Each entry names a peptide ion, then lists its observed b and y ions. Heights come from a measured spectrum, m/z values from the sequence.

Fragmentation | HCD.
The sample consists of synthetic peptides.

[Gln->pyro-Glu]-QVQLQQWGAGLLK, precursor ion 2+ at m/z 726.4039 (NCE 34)
147.11 13 y1
211.11 13 b2
260.20 13 y2
339.17 100 b3
373.28 3 y3
430.30 12 y4
452.25 30 b4
501.34 5 y5
558.36 29 y6
580.31 9 b5
708.37 6 b6
744.44 26 y7
872.50 30 y8
894.45 3 b7
951.47 2 b8
1000.56 23 y9
1113.64 7 y10

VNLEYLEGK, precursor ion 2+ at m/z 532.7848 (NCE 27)
147.11 2 y1
204.13 22 y2
214.12 100 b2
327.20 15 b3
333.18 17 y3
426.23 6 y7++
446.26 17 y4
456.25 4 b4
483.25 4 y8++
609.32 51 y5
738.37 38 y6
851.45 59 y7
861.44 2 b7
965.49 25 y8

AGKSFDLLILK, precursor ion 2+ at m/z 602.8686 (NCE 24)
147.11 18 y1
257.16 23 b3
260.20 33 y2
344.19 19 b4
373.28 12 y3
416.73 3 b8++
473.27 6 b9++
486.36 6 y4
491.26 6 b5
529.82 3 b10++
538.84 51 y9++
567.35 34 y10++
599.45 26 y5
606.29 20 b6
714.48 15 y6
719.37 6 b7
832.46 22 b8
861.54 32 y7
945.54 35 b9
948.58 100 y8
1058.62 17 b10
1076.67 4 y9

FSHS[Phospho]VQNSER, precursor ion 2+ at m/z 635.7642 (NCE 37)
175.12 79 y1
372.17 21 b3
505.24 26 y4
518.71 38 y8++
633.30 68 y5
732.36 100 y6
899.36 24 y7

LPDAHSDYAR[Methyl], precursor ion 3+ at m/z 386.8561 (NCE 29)
189.13 17 y1
260.17 8 y2
381.68 63 y6++
417.20 35 y7++
423.24 39 y3
474.71 59 y8++
523.24 84 y9++
538.26 24 y4
625.29 100 y5
762.35 32 y6
833.39 18 y7
948.42 15 y8

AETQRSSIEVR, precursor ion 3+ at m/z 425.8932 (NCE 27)
175.12 3 y1
201.09 12 b2
274.19 14 y2
403.23 7 y3
423.74 3 y7++
487.77 9 y8++
538.30 100 y9++
602.82 21 y10++
690.38 2 y6

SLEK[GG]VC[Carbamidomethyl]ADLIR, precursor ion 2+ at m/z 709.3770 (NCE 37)
175.12 23 y1
201.12 21 b2
288.20 6 y2
330.17 4 b3
401.29 33 y3
516.31 11 y4
544.80 3 y8++
572.30 6 b4
587.35 21 y5
671.37 1 b5
747.38 100 y6
846.45 92 y7
1088.59 24 y8
1217.63 18 y9

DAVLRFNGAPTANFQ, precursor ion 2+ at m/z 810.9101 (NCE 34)
147.08 73 y1
187.07 8 b2
286.14 10 b3
294.14 32 y2
408.19 4 y3
472.75 2 b9++
555.32 11 b5
677.33 19 y6
702.39 3 b6
737.88 5 b14++
748.36 2 y7
816.44 23 b7
873.46 13 b8
944.49 100 b9
1142.60 7 b11
1213.63 12 b12
1222.60 3 y11
1327.68 28 b13
1335.68 6 y12
1474.74 3 b14

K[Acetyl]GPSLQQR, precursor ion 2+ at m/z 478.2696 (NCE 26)
175.12 9 y1
228.13 39 b2
303.18 12 y2
325.19 4 b3
364.71 100 y6++
393.22 7 y7++
412.22 9 b4
431.24 28 y3
525.30 8 b5
544.32 21 y4
631.35 12 y5
653.36 3 b6
728.40 76 y6
781.42 2 b7
785.43 44 y7

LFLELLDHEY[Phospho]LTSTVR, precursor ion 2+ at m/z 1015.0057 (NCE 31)
175.12 41 y1
261.16 69 b2
374.24 34 b3
375.24 10 y3
462.27 13 y4
503.29 59 b4
563.31 14 y5
593.27 12 y9++
616.37 36 b5
650.78 10 y10++
676.40 14 y6
707.32 17 y11++
763.87 81 y12++
828.39 19 y13++
884.93 54 y14++
919.43 39 y7
958.46 36 y15++
1048.47 13 y8
1110.58 12 b9
1185.53 82 y9
1300.56 100 y10
1413.64 57 y11
1526.73 16 y12

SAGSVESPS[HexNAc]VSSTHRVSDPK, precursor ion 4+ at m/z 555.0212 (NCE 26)
147.11 2 y1
159.08 32 b2
216.10 11 b3
244.17 100 y2
303.13 13 b4
402.20 7 b5
531.24 4 b6
533.94 4 y13+++
687.00 2 y18+++
751.88 5 y12++
800.40 11 y13++
836.89 2 b15++
843.92 10 y14++
886.43 31 b16++
908.44 14 y15++

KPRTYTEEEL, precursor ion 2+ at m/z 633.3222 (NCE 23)
132.10 4 y1
226.15 2 b2
261.14 5 y2
382.26 1 b3
390.19 2 y3
438.73 3 b7++
503.25 19 b8++
567.77 100 b9++
569.27 2 y9++
646.37 2 b5
747.41 2 b6
876.46 10 b7
1005.50 20 b8
1040.49 3 y8
1134.54 9 b9
1137.54 8 y9

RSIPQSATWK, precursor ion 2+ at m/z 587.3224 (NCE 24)
147.11 32 y1
333.19 45 y2
357.22 30 b3
434.24 16 y3
582.34 13 b5
592.31 14 y5
669.37 9 b6
740.40 34 b7
817.42 24 y7
841.45 100 b8
1017.54 10 y9
1027.53 61 b9

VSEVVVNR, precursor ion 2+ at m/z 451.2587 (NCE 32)
175.12 42 y1
187.11 24 b2
244.15 2 y4++
289.16 16 y2
316.15 26 b3
388.23 46 y3
415.22 9 b4
487.30 90 y4
514.29 2 b5
586.37 77 y5
715.41 65 y6
802.44 100 y7